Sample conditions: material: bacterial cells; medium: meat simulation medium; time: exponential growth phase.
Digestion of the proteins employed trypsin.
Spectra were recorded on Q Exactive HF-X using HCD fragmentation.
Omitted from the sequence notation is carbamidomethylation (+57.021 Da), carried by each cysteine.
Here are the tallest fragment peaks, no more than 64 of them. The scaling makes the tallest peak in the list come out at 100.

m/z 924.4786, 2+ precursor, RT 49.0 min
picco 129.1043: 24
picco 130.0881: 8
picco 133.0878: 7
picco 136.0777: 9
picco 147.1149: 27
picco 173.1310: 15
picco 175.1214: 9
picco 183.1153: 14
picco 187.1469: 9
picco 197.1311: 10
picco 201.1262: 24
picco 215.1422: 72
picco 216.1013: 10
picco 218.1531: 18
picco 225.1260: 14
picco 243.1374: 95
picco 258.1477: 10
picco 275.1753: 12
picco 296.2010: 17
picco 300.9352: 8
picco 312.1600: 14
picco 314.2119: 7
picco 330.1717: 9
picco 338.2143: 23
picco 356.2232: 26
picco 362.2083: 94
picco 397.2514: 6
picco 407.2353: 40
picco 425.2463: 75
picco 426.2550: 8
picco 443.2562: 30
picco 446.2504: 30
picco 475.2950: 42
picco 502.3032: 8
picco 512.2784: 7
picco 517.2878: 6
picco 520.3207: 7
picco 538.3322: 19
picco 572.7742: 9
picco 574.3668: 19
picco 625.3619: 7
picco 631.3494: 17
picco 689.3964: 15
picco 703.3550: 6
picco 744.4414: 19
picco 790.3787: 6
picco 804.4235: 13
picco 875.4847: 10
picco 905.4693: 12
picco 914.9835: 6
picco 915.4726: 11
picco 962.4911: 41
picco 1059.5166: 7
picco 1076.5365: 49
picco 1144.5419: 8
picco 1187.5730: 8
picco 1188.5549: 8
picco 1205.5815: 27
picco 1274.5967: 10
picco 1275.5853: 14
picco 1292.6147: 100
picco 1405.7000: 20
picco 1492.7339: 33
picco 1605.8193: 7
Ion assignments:
129.10: y1-H2O+
130.09: y1-NH3+
147.11: y1+
173.13: LS-CO internal
183.12: LS-H2O internal
201.13: LS internal
215.14: a2+
216.10: SQ internal
225.13: b2-H2O+
243.14: b2+
258.15: y2-NH3+
275.18: y2+
296.20: ILS-H2O internal
312.16: LSE-H2O internal
314.21: ILS internal
330.17: LSE internal
338.21: b3-H2O+
356.22: b3+
362.21: y3+
425.25: b4-H2O+
443.26: b4+
475.30: y4+
538.33: b5-H2O+
574.37: y5+
625.36: b6-H2O+
689.40: y6+
703.36: y13++
804.42: y7+
905.47: y8+
915.47: prec-H2O++
962.49: y9+
1059.52: y10-NH3+
1076.54: y10+
1187.57: y11-H2O+
1188.55: y11-NH3+
1205.58: y11+
1274.60: b12+
1275.59: y12-NH3+
1292.61: y12+
1405.70: y13+
1492.73: y14+
1605.82: y15+
Match: EILSLSENGTDDVISQK
ID confidence: confident, 99%
Mods: none | Monoisotopic mass: 1846.9160 Da | Matched intensity: 81% | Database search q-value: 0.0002 | Taxon: Brochothrix thermosphacta | Precursor neutral mass: 1846.943 Da | Residues whose order the peaks leave open: E1-I2